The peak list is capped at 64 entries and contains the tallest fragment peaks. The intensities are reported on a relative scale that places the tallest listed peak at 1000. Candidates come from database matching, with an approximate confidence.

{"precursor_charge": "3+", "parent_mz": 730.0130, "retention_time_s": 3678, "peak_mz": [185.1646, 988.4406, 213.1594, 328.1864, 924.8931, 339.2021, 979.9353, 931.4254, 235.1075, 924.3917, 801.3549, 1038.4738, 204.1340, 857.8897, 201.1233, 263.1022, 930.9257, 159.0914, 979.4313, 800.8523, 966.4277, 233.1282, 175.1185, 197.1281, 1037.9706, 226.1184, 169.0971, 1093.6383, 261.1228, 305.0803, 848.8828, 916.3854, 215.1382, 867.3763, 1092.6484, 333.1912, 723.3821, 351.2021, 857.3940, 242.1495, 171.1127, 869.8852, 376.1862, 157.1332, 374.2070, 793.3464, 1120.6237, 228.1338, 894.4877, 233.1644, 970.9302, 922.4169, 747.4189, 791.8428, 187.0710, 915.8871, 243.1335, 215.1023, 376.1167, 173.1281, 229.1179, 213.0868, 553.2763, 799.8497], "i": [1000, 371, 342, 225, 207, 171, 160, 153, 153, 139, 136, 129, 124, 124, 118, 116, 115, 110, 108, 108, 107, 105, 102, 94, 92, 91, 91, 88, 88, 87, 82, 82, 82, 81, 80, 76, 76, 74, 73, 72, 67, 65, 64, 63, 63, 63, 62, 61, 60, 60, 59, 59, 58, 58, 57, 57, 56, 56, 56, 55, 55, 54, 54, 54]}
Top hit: LVDFISSFVETNSFNVFGK with a calcium ion in place of two protons (+37.947 Da) (unlocalised), probability 40%
Peaks accounted for: {"int(IS-CO)": 173.1281, "a2+": 185.1646, "int(IS)": 201.1233, "y2+": 204.1340, "b2+": 213.1594, "int(VD)": 215.1023, "int(SF)": 235.1075, "int(DF)": 263.1022, "b3+": 328.1864, "y3-H2O+": 333.1912, "y3+": 351.2021, "int(DFI)": 376.1862, "y14-H2O++": 791.8428, "y14++": 800.8523, "y14++ isotope": 801.3549, "y15-NH3++": 848.8828, "y15++": 857.3940, "y15++ isotope": 857.8897, "y16-NH3++": 922.4169, "y16++": 930.9257, "y16++ isotope": 931.4254, "y17-H2O++": 979.4313, "y17-NH3++": 979.9353, "y17++": 988.4406, "y18++": 1037.9706, "y18++ isotope": 1038.4738}

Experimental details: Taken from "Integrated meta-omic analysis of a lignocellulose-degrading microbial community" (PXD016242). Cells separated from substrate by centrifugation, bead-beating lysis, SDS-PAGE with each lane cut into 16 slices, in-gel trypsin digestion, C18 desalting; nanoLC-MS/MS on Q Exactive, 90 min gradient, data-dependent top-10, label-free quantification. Proteins were proteolysed with trypsin. Instrument = Q Exactive; fragmentation = HCD.